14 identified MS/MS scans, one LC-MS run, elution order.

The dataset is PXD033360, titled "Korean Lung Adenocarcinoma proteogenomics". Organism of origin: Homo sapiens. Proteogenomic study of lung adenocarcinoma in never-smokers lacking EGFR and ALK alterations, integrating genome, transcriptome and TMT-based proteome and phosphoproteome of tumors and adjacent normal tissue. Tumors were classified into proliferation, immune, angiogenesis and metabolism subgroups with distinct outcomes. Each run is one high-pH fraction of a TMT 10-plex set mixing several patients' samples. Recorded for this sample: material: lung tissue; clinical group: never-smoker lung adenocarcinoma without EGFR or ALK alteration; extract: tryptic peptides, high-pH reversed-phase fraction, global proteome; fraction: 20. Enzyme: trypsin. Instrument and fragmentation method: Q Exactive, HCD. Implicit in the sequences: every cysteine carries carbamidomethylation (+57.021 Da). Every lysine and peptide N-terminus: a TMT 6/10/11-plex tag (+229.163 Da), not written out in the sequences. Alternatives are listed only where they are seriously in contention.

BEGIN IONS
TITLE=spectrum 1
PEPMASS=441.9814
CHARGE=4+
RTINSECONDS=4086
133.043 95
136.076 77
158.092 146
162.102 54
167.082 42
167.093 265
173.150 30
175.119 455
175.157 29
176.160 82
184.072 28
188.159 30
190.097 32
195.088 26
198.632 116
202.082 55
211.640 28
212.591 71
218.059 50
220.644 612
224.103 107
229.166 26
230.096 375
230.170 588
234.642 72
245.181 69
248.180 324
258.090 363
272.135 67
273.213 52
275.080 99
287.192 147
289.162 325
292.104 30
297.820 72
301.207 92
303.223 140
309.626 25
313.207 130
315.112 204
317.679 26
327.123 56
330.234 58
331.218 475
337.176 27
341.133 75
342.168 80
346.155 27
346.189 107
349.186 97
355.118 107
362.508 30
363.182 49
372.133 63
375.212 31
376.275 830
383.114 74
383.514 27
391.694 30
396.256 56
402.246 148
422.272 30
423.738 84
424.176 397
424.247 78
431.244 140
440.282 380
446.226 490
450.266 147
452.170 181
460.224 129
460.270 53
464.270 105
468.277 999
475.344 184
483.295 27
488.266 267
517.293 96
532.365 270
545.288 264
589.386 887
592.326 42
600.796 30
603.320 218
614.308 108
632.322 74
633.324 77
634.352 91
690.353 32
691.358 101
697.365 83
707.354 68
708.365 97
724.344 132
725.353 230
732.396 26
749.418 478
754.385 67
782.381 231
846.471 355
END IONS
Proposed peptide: THPCGHPCGGVK
Reliability: 99%
PTMs: only the fixed ones; Elemental formula: C69[13C]8H123N21[15N]2O20S2; Monoisotopic mass: 1763.8965 Da; Mass error: -0.0 ppm
Peak assignments:
133.043 → C(cam) immonium
230.170 → tag ion
234.642 → b2^2+
275.080 → int CGG
303.223 → a1
315.112 → int PCG
331.218 → b1
355.118 → int CGH
363.182 → b4^2+
372.133 → int PCGG
375.212 → y5^2+
376.275 → y1
391.694 → b5^2+
423.738 → y6^2+
440.282 → a2
450.266 → b2-H2O
452.170 → int HPCG
460.224 → b6^2+
468.277 → b2
475.344 → y2
532.365 → y3
589.386 → y4
600.796 → y9^2+
697.365 → a4
707.354 → b4-H2O
725.353 → b4
732.396 → y5-NH3
749.418 → y5
754.385 → a5
782.381 → b5
846.471 → y6

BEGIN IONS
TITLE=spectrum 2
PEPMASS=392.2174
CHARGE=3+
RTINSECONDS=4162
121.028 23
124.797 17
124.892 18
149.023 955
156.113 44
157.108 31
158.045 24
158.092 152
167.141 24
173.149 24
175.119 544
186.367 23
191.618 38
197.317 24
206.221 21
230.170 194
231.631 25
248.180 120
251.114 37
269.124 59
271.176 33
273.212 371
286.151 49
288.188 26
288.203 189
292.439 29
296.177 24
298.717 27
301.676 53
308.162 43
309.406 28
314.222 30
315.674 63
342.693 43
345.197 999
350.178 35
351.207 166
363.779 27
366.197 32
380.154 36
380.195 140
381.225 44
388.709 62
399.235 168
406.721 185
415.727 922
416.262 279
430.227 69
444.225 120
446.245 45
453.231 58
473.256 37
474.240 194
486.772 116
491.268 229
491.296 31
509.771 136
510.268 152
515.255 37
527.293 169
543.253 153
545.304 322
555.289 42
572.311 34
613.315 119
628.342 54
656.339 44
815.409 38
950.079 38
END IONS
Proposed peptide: DEREQLR
Reliability: 99%
PTMs: only the fixed ones; Elemental formula: C45[13C]4H84N15[15N]O17; Monoisotopic mass: 1173.6305 Da; Mass error: -0.1 ppm
Peak assignments:
157.108 → y1-H2O
158.092 → y1-NH3
175.119 → y1
230.170 → tag ion
271.176 → y2-NH3
286.151 → int ER
288.203 → y2
315.674 → b3^2+
342.693 → y5-NH3^2+
345.197 → b1
351.207 → y5^2+
380.195 → b4^2+
399.235 → y3-NH3
406.721 → y6-H2O^2+
415.727 → y6^2+
416.262 → y3
444.225 → b5^2+
446.245 → a2
474.240 → b2
527.293 → y4-H2O
543.253 → int EREQ
545.304 → y4
613.315 → b3-NH3

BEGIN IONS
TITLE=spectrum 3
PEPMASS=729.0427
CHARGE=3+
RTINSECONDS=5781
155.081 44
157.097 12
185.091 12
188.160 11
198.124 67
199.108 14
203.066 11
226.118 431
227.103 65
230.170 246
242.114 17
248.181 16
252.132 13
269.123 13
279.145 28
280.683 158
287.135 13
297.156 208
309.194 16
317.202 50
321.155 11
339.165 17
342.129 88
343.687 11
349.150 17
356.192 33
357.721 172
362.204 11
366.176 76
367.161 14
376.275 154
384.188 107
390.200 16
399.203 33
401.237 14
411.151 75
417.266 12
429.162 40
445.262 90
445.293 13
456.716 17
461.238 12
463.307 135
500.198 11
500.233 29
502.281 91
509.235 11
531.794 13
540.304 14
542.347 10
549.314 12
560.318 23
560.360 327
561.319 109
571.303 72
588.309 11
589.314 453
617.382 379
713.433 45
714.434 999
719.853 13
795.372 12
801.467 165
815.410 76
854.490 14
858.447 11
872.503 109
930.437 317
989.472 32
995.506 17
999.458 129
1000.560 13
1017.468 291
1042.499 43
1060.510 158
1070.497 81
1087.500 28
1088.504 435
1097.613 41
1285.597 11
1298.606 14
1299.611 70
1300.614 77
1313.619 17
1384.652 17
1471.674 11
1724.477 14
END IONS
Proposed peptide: SQGSPEDSAPQASPGPSK
Reliability: 99%
PTMs: only the fixed ones; Elemental formula: C86[13C]8H151N23[15N]2O34; Monoisotopic mass: 2184.1064 Da; Mass error: -0.1 ppm
Peak assignments:
155.081 → int PG
157.097 → int SP-CO
185.091 → int SP
198.124 → int PQ-CO
199.108 → int PE-CO
203.066 → int DS
226.118 → int PQ
227.103 → int PE
230.170 → tag ion
242.114 → int GSP
252.132 → int PGP
269.123 → int QAS-H2O
280.683 → y3^2+
287.135 → int QAS
297.156 → int APQ
309.194 → y4^2+
317.202 → b1
339.165 → int SPGP
342.129 → int PED
357.721 → y5^2+
376.275 → y1
384.188 → int SAPQ
401.237 → y6^2+
417.266 → a2
429.162 → int SPED
445.262 → b2
445.293 → y2-H2O
463.307 → y2
500.198 → int PEDSA
502.281 → b3
540.304 → y9-H2O^2+
542.347 → y3-H2O
549.314 → y9^2+
560.360 → y3
561.319 → a4
571.303 → b4-H2O
589.314 → b4
617.382 → y4
714.434 → y5
801.467 → y6
815.410 → b6
854.490 → y7-H2O
872.503 → y7
930.437 → b7
989.472 → a8
999.458 → b8-H2O
1000.560 → y8
1017.468 → b8
1060.510 → a9
1070.497 → b9-H2O
1088.504 → b9
1097.613 → y9
1313.619 → b11
1384.652 → b12
1471.674 → b13

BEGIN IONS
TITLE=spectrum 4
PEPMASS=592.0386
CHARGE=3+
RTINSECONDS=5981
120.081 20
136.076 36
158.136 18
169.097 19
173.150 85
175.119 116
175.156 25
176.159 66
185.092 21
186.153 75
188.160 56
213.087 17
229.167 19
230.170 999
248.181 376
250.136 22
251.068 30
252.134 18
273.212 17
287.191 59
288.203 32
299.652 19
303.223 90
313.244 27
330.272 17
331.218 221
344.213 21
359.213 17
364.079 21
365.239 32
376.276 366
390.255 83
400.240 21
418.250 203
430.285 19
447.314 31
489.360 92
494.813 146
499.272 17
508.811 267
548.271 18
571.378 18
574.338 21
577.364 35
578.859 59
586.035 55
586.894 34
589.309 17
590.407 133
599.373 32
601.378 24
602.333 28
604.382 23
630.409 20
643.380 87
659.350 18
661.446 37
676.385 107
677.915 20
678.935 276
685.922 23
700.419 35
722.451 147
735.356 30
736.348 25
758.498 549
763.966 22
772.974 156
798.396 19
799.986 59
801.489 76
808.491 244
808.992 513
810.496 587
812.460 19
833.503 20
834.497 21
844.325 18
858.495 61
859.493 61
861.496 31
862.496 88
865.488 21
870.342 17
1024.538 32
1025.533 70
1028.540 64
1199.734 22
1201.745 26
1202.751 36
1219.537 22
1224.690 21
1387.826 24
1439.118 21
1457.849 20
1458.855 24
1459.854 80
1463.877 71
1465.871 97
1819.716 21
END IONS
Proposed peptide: TSPSGKPATLK
Reliability: 99%
PTMs: only the fixed ones; Elemental formula: C71[13C]12H143N16[15N]3O22; Monoisotopic mass: 1773.0969 Da; Mass error: -1.6 ppm
Peak assignments:
230.170 → tag ion
287.191 → y3-NH3^2+
303.223 → a1
331.218 → b1
376.276 → y1
390.255 → a2
400.240 → b2-H2O
418.250 → b2
489.360 → y2
508.811 → b6^2+
574.338 → a4
586.035 → parent-H2O^3+
586.894 → y7^2+
590.407 → y3
599.373 → int PSGK
602.333 → b4
630.409 → y8^2+
643.380 → b9^2+
659.350 → b5
661.446 → y4
678.935 → y9^2+
722.451 → y10^2+
758.498 → y5

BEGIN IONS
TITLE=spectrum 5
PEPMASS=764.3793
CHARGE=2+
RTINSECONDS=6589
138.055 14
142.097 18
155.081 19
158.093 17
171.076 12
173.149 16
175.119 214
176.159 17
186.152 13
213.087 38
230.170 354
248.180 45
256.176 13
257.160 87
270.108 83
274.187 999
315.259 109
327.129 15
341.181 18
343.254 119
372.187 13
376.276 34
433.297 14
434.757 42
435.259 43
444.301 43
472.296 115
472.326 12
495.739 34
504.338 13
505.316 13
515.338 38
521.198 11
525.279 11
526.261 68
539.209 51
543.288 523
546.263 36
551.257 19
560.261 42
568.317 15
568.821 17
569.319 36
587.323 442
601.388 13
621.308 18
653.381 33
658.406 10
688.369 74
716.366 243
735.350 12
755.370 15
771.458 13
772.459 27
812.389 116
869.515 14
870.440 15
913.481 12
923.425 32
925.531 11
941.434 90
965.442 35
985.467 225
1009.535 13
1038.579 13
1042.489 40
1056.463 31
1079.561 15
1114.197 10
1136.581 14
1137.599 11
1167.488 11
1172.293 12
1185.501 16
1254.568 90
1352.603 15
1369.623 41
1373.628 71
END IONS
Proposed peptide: IEDEPGDGPDVR
Reliability: 99%
PTMs: only the fixed ones; Elemental formula: C61[13C]4H103N16[15N]O25; Monoisotopic mass: 1526.7416 Da; Mass error: +1.6 ppm
Peak assignments:
155.081 → int PG
158.093 → y1-NH3
175.119 → y1
213.087 → int PD
230.170 → tag ion
256.176 → y2-H2O
257.160 → y2-NH3
270.108 → int PGD
274.187 → y2
315.259 → a1
327.129 → int PGDG
343.254 → b1
372.187 → y3-NH3
444.301 → a2
472.296 → b2
525.279 → y5-H2O
526.261 → y5-NH3
539.209 → int PGDGPD
543.288 → y5
587.323 → b3
688.369 → a4
716.366 → b4
755.370 → parent-H2O^2+
812.389 → y8
870.440 → b6
923.425 → y9-H2O
941.434 → y9
985.467 → b7
1042.489 → b8
1056.463 → y10
1167.488 → y11-H2O
1185.501 → y11
1254.568 → b10

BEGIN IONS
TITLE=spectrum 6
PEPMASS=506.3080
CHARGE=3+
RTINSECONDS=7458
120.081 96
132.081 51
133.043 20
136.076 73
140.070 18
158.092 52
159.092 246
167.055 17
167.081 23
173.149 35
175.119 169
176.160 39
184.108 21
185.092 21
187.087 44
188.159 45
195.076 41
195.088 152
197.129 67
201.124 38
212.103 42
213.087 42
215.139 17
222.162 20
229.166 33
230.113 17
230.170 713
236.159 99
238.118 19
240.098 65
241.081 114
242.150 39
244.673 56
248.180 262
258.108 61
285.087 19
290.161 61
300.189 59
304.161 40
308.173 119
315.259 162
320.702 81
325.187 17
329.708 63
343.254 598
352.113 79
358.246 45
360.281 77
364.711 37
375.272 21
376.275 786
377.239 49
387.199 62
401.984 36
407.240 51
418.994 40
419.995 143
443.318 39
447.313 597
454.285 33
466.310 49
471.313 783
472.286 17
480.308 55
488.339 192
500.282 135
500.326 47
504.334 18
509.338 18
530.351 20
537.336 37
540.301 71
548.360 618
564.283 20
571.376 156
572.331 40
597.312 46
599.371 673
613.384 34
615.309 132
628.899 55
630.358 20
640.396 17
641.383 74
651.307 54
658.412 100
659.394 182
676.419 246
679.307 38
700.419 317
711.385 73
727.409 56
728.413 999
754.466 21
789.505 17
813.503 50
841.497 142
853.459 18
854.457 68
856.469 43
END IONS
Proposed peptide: IQQELQTAK
Reliability: 99%
PTMs: only the fixed ones; Elemental formula: C61[13C]8H119N15[15N]2O20; Monoisotopic mass: 1515.9026 Da; Mass error: -0.3 ppm
Peak assignments:
212.103 → int QT-H2O
230.113 → int QT
230.170 → tag ion
240.098 → int QE-H2O
242.150 → int LQ
258.108 → int QE
315.259 → a1
329.708 → y4-H2O^2+
343.254 → b1
376.275 → y1
443.318 → a2
447.313 → y2
454.285 → b2-NH3
471.313 → b2
530.351 → y3-H2O
548.360 → y3
571.376 → a3
599.371 → b3
658.412 → y4-H2O
659.394 → y4-NH3
676.419 → y4
700.419 → a4
711.385 → b4-NH3
728.413 → b4
789.505 → y5
813.503 → a5
841.497 → b5

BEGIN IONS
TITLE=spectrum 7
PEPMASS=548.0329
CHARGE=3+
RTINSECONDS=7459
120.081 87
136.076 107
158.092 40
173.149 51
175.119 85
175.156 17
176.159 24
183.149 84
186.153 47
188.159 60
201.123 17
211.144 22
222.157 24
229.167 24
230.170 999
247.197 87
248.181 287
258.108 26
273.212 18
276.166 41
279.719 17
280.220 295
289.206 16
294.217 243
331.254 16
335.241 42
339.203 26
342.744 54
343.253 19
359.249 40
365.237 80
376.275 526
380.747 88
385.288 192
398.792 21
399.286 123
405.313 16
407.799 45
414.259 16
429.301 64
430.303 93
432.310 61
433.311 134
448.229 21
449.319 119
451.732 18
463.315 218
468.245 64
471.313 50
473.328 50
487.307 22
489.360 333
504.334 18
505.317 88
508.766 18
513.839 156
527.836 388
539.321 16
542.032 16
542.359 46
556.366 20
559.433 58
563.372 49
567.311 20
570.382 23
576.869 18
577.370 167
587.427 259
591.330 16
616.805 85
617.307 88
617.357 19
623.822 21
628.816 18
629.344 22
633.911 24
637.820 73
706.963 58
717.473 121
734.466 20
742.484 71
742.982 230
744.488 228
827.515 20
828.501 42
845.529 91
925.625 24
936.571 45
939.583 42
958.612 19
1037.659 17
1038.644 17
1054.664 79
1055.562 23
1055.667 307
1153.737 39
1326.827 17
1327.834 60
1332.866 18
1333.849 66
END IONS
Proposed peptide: KPIQEVLK
Reliability: 99%
PTMs: only the fixed ones; Elemental formula: C68[13C]12H139N14[15N]3O18; Monoisotopic mass: 1641.0798 Da; Mass error: -1.8 ppm
Peak assignments:
230.170 → tag ion
294.217 → b1^2+
339.203 → int PIQ
342.744 → b2^2+
359.249 → y1-NH3
376.275 → y1
399.286 → b3^2+
414.259 → y5-H2O^2+
463.315 → b4^2+
468.245 → int PIQE
489.360 → y2
527.836 → b5^2+
542.032 → parent-H2O^3+
542.359 → parent-NH3^3+
559.433 → a1
567.311 → int PIQEV
577.370 → b6^2+
587.427 → b1
633.911 → b7^2+
717.473 → y4
827.515 → y5-H2O
828.501 → y5-NH3
845.529 → y5
925.625 → b4
958.612 → y6
1038.644 → y7-NH3
1054.664 → b5
1055.667 → y7
1153.737 → b6

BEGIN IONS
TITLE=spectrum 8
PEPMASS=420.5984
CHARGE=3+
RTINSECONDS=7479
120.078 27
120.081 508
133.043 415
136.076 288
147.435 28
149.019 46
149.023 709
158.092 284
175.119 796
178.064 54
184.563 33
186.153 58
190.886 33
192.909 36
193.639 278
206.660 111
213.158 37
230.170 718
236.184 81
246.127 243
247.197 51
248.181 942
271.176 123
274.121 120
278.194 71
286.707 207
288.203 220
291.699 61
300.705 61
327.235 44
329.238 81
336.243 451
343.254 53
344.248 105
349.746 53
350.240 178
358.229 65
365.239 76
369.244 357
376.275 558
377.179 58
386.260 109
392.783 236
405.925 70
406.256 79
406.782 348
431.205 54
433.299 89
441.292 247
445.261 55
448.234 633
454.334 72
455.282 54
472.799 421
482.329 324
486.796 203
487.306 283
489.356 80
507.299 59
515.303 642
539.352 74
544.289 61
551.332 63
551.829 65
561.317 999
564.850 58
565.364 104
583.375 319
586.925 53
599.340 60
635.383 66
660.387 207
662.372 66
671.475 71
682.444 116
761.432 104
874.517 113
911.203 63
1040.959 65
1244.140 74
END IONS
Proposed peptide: RLTVLCLR
Reliability: 99%
PTMs: only the fixed ones; Elemental formula: C52[13C]4H103N16[15N]O13S; Monoisotopic mass: 1258.7747 Da; Mass error: -1.0 ppm
Peak assignments:
133.043 → C(cam) immonium
158.092 → y1-NH3
175.119 → y1
193.639 → b1^2+
230.170 → tag ion
271.176 → y2-NH3
288.203 → y2
291.699 → b3-H2O^2+
300.705 → b3^2+
350.240 → b4^2+
406.782 → b5^2+
431.205 → y3-NH3
448.234 → y3
482.329 → b2-NH3
486.796 → b6^2+
544.289 → y4-NH3
561.317 → y4
583.375 → b3-NH3
660.387 → y5
682.444 → b4-NH3
761.432 → y6
874.517 → y7

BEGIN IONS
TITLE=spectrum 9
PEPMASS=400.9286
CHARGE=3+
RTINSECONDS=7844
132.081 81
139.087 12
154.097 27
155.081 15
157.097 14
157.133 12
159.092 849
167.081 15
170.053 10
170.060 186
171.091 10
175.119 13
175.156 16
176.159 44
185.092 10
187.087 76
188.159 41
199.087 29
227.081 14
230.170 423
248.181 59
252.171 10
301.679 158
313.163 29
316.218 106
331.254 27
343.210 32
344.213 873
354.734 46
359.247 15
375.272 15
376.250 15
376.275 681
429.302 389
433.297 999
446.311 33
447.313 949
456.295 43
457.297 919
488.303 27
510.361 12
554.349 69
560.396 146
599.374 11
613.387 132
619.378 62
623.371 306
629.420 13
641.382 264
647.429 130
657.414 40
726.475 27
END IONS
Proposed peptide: NLPSLAK
Reliability: 99%
PTMs: only the fixed ones; Elemental formula: C49[13C]8H99N11[15N]2O14; Monoisotopic mass: 1199.7644 Da; Mass error: -0.3 ppm
Peak assignments:
157.097 → int PS-CO
167.081 → int PS-H2O
185.092 → int PS
230.170 → tag ion
316.218 → a1
344.213 → b1
359.247 → y1-NH3
376.275 → y1
429.302 → a2
447.313 → y2
457.297 → b2
554.349 → b3
560.396 → y3
613.387 → a4
623.371 → b4-H2O
629.420 → y4-H2O
641.382 → b4
647.429 → y4
726.475 → y5-H2O

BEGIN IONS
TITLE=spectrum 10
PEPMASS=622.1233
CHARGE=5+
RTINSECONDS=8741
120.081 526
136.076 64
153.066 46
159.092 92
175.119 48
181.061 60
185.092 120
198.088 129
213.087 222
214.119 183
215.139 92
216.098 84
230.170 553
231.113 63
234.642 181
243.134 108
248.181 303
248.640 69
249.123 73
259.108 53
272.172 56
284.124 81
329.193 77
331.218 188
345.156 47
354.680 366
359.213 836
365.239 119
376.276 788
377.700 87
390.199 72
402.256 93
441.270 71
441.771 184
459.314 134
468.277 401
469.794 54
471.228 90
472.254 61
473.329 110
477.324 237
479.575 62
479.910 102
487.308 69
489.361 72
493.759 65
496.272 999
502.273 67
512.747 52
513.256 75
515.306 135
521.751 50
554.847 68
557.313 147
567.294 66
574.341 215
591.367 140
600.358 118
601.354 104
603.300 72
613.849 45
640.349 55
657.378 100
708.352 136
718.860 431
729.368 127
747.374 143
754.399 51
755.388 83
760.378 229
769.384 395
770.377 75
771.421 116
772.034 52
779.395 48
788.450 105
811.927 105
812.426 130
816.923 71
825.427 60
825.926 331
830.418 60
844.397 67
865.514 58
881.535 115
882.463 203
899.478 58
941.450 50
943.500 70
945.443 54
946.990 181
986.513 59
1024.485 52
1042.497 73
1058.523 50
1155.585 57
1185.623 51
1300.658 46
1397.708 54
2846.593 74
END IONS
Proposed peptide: EHPDAWTRVDTILEFSQNM[+15.9949]NTK
Reliability: 90%
PTMs: oxidation on M19; Elemental formula: C130[13C]8H214N34[15N]2O43S; Monoisotopic mass: 3105.5595 Da; Mass error: +6.6 ppm
Peak assignments:
120.081 → F immonium
159.092 → W immonium
185.092 → int PD-CO
198.088 → int SQ-H2O
213.087 → int PD
215.139 → int TI
216.098 → int SQ
230.170 → tag ion
243.134 → int LE
248.640 → b2^2+
284.124 → int PDA
331.218 → a1
354.680 → b4^2+
359.213 → b1
376.276 → y1
390.199 → b5^2+
459.314 → y2-H2O
468.277 → a2
472.254 → int TRVD
477.324 → y2
479.575 → b10^3+
479.910 → b10^3+ isotope
496.272 → b2
513.256 → b11^3+
574.341 → y3-NH3
591.367 → y3
603.300 → b8-NH3^2+
708.352 → b4
718.860 → b10^2+
760.378 → b11-H2O^2+
769.384 → b11^2+
779.395 → b5
788.450 → y5-CH4SO
816.923 → b12-H2O^2+
825.926 → b12^2+
882.463 → b13^2+
946.990 → b14^2+
1155.585 → y17-H2O^2+

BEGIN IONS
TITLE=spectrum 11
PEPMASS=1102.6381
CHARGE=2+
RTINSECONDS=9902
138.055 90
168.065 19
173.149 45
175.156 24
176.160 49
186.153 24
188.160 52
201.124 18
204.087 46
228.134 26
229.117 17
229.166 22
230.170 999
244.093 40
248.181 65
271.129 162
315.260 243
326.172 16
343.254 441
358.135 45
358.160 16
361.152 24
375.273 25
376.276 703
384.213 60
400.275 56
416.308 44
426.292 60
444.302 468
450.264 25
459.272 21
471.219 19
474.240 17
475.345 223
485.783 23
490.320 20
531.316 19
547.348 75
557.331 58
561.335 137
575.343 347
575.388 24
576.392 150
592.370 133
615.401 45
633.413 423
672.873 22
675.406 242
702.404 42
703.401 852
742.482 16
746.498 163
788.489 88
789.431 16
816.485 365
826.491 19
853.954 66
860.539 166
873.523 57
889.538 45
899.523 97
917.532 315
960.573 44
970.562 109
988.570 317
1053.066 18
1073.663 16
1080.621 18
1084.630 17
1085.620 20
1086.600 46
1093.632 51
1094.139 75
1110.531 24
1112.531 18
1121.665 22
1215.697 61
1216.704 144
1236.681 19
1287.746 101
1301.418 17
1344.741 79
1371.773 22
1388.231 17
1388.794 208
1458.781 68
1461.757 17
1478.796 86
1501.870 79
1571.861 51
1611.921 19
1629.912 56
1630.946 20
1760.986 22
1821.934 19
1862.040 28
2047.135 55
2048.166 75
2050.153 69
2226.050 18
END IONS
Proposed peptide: LTMQITALNENLGTVK
Reliability: 99%
PTMs: only the fixed ones; Elemental formula: C91[13C]8H172N22[15N]2O29S; Monoisotopic mass: 2203.2652 Da; Mass error: -1.6 ppm
Peak assignments:
201.124 → int TV
228.134 → int LN
230.170 → tag ion
244.093 → int NE
315.260 → a1
343.254 → b1
358.135 → int NEN
361.152 → int TMQ
376.276 → y1
416.308 → a2
426.292 → b2-H2O
444.302 → b2
471.219 → int LNEN
474.240 → int TMQI
475.345 → y2
547.348 → a3
557.331 → b3-H2O
575.343 → b3
576.392 → y3
615.401 → y4-H2O
633.413 → y4
675.406 → a4
703.401 → b4
746.498 → y5
788.489 → a5
816.485 → b5
860.539 → y6
889.538 → a6
899.523 → b6-H2O
917.532 → b6
960.573 → a7
970.562 → b7-H2O
988.570 → b7
1084.630 → b8-NH3
1085.620 → y8-H2O
1086.600 → y8-NH3
1093.632 → parent-H2O^2+
1094.139 → parent-H2O^2+ isotope
1215.697 → b9
1216.704 → y9
1287.746 → y10
1344.741 → b10
1371.773 → y11-NH3
1388.794 → y11
1458.781 → b11
1501.870 → y12
1571.861 → b12
1611.921 → y13-H2O
1760.986 → y14
1862.040 → y15

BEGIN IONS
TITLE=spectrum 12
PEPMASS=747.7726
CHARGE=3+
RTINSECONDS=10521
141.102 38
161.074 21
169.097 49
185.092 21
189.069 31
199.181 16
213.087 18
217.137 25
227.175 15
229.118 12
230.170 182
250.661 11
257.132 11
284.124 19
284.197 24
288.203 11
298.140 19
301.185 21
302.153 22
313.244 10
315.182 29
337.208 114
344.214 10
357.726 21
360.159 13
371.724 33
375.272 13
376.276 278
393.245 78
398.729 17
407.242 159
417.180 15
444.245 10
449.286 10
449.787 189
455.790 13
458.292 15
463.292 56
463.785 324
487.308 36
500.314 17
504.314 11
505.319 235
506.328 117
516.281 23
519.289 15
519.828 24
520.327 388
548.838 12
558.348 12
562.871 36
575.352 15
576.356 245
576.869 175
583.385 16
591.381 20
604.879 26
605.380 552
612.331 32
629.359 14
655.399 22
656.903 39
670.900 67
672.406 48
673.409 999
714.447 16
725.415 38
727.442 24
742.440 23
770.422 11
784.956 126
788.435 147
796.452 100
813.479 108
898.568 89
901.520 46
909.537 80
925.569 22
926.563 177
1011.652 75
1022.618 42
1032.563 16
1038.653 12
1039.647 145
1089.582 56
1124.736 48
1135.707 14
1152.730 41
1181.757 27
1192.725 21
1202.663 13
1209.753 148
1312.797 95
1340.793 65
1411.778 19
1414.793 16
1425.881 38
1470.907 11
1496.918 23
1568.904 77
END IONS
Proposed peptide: NRELAILLGMLDPAEK
Reliability: 99%
PTMs: only the fixed ones; Elemental formula: C94[13C]8H175N23[15N]2O28S; Monoisotopic mass: 2240.2968 Da; Mass error: -0.4 ppm
Peak assignments:
141.102 → int PA-CO
161.074 → int GM-CO
169.097 → int PA
185.092 → int DP-CO
189.069 → int GM
199.181 → int IL-CO
213.087 → int DP
227.175 → int IL
229.118 → int LD
230.170 → tag ion
250.661 → b2^2+
284.124 → int DPA
284.197 → int LLG
298.140 → int PAE
302.153 → int LGM
315.182 → b3^2+
337.208 → y4^2+
344.214 → b1
360.159 → int MLD
371.724 → b4^2+
376.276 → y1
398.729 → b5-NH3^2+
407.242 → b5^2+
417.180 → int GMLD
463.785 → b6^2+
487.308 → y2-H2O
500.314 → b2
505.319 → y2
520.327 → b7^2+
558.348 → y3-H2O
576.356 → y3
576.869 → b8^2+
605.380 → b9^2+
612.331 → b3-NH3
629.359 → b3
655.399 → y4-H2O
670.900 → b10^2+
673.409 → y4
714.447 → a4
725.415 → b4-NH3
727.442 → b11^2+
742.440 → b4
770.422 → y5-H2O
784.956 → b12^2+
788.435 → y5
796.452 → b5-NH3
813.479 → b5
898.568 → a6
901.520 → y6
909.537 → b6-NH3
926.563 → b6
1011.652 → a7
1022.618 → b7-NH3
1032.563 → y7
1039.647 → b7
1089.582 → y8
1124.736 → a8
1135.707 → b8-NH3
1152.730 → b8
1181.757 → a9
1192.725 → b9-NH3
1202.663 → y9
1209.753 → b9
1312.797 → a10
1340.793 → b10
1568.904 → b12

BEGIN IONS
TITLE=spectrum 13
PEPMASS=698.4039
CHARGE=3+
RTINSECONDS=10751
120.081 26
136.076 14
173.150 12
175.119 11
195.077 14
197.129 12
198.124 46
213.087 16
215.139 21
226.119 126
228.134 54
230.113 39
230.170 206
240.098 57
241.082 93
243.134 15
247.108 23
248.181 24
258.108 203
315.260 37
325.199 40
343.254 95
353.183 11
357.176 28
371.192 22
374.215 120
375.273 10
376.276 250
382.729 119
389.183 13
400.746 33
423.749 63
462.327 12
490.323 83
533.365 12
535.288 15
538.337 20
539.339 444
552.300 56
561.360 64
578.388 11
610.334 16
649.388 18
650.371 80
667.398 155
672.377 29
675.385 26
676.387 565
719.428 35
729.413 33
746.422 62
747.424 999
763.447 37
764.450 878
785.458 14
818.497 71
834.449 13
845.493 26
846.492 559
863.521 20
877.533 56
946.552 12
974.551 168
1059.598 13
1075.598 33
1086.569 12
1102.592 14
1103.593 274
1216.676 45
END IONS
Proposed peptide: LFADAVQELLPQYK
Reliability: 99%
PTMs: only the fixed ones; Elemental formula: C93[13C]8H159N19[15N]2O26; Monoisotopic mass: 2092.1974 Da; Mass error: -3.6 ppm
Peak assignments:
120.081 → F immonium
136.076 → Y immonium
198.124 → int PQ-CO
215.139 → int EL-CO
226.119 → int PQ
228.134 → int VQ
230.113 → int QE-CO
230.170 → tag ion
240.098 → int QE-H2O
243.134 → int EL
258.108 → int QE
315.260 → a1
343.254 → b1
353.183 → int QEL-H2O
357.176 → int VQE
371.192 → int QEL
374.215 → y4-NH3^2+
376.276 → y1
382.729 → y4^2+
389.183 → int PQY
462.327 → a2
490.323 → b2
533.365 → a3
539.339 → y2
561.360 → b3
649.388 → y3-H2O
650.371 → y3-NH3
667.398 → y3
676.387 → b4
719.428 → a5
729.413 → b5-H2O
747.424 → b5
764.450 → y4
818.497 → a6
846.492 → b6
877.533 → y5
946.552 → a7
974.551 → b7
1075.598 → a8
1086.569 → b8-NH3
1103.593 → b8
1216.676 → b9

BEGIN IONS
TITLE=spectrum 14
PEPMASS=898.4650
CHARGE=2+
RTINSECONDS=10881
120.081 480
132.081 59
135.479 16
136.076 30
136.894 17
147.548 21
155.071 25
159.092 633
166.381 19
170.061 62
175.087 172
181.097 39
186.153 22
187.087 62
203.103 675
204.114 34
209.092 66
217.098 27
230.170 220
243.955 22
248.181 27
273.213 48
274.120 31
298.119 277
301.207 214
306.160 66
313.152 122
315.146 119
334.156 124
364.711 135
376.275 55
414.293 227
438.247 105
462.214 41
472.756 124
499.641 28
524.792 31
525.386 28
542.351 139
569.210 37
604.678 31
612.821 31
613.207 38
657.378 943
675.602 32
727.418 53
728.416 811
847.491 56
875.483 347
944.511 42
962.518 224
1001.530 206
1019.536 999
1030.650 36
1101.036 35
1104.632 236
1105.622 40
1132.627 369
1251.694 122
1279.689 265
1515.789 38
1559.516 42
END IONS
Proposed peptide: ALQDAFSGLFWQPS
Reliability: 99%
PTMs: only the fixed ones; Elemental formula: C82[13C]4H123N18[15N]O23; Monoisotopic mass: 1794.9144 Da; Mass error: +0.6 ppm
Peak assignments:
120.081 → F immonium
159.092 → W immonium
203.103 → y2
230.170 → tag ion
273.213 → a1
301.207 → b1
306.160 → int FW-CO
313.152 → y3-H2O
315.146 → int WQ
334.156 → int FW
414.293 → b2
462.214 → int FWQ
542.351 → b3
657.378 → b4
728.416 → b5
847.491 → a6
875.483 → b6
944.511 → b7-H2O
962.518 → b7
1001.530 → b8-H2O
1019.536 → b8
1104.632 → a9
1132.627 → b9
1251.694 → a10
1279.689 → b10